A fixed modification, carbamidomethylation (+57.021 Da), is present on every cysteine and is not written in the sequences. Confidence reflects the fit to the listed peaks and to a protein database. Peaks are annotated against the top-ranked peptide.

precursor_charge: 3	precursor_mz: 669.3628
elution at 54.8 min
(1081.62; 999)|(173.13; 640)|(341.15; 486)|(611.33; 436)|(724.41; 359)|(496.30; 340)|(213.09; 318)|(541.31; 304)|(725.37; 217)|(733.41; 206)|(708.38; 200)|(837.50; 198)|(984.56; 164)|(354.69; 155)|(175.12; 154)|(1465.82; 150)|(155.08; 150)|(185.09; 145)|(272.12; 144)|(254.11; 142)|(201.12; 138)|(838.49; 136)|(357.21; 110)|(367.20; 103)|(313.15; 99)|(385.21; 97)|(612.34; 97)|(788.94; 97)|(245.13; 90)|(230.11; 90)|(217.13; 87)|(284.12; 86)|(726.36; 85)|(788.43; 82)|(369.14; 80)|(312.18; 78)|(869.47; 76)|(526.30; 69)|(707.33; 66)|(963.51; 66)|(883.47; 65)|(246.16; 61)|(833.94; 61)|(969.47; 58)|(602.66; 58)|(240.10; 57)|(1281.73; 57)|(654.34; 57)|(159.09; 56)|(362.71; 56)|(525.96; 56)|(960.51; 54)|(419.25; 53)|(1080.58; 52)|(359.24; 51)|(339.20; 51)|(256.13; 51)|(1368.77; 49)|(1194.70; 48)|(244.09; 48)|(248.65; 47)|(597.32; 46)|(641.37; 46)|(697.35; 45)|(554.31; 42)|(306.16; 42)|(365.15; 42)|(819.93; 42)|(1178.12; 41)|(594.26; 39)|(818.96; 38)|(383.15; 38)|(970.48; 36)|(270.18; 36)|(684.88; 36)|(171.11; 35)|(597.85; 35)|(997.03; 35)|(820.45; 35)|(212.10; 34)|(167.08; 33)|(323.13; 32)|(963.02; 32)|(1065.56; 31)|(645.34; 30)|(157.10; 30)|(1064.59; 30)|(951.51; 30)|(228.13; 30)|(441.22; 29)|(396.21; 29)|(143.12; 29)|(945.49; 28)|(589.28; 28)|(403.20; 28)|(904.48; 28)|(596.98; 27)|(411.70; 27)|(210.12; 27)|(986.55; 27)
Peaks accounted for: 175.12 (y1); 246.16 (y2); 496.30 (y4); 248.65 (y4++); 611.33 (y5); 306.16 (y5++); 724.41 (y6); 362.71 (y6++); 837.50 (y7); 419.25 (y7++); 984.56 (y8); 1081.62 (y9); 541.31 (y9++); 1194.70 (y10); 597.85 (y10++); 1281.73 (y11); 641.37 (y11++); 1368.77 (y12); 684.88 (y12++); 1465.82 (y13); 733.41 (y13++); 602.66 (y16+++); 201.12 (b2); 1064.59 (y9-NH3); 788.43 (y14-H2O++); 788.94 (y14-NH3++); 707.33 (b7-H2O); 173.13 (a2); 270.18 (a3); 157.10 (internal PS-CO); 167.08 (internal PS-H2O); 185.09 (internal PS); 213.09 (internal PD); 217.13 (internal PF-CO); 244.09 (internal DQ); 245.13 (internal PF); 254.11 (internal PSS-H2O); 272.12 (internal PSS); 313.15 (internal QPS); 341.15 (internal PDQ); 385.21 (internal PSSL)
Proposed peptides:
- TVPDQPSSLPFIIDHIAR, 0.99
Formula: C91H144N24O27 | Precursor error: +1.6 ppm | Intensity explained: 66% | Bonds covered: 13 of 17 | Protein: Epoxide hydrolase (FRAAL0502, Q0RTC4) | Protein's organism: Frankia alni | Order taken from the database: T1-V2, P3-Q5, H15-I16

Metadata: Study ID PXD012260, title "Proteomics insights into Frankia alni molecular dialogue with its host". The sample comes from Frankia alni ACN14a. Sample conditions: strain: ACN14a. The protein sample was treated with trypsin for digestion. The measurements were made on Q Exactive.